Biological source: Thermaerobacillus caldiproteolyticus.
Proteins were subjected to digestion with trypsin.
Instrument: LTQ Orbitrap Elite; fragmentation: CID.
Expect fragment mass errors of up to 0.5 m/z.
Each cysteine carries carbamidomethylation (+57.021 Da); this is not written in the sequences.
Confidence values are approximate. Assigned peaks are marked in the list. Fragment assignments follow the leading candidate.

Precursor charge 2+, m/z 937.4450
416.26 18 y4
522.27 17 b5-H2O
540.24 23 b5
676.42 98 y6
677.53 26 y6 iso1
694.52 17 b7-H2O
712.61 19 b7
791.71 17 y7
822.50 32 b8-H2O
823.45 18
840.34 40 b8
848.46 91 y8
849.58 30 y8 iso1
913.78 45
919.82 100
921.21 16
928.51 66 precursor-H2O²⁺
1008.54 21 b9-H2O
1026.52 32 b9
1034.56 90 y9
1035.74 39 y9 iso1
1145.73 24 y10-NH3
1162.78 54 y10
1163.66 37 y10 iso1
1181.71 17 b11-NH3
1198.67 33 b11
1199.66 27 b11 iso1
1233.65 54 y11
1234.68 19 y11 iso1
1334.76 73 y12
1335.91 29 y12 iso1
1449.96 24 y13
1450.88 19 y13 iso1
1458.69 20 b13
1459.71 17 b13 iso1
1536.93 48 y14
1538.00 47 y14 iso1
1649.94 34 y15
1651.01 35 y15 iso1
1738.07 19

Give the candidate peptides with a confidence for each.
HSISDTAQWGDFISGPR
Reliability: high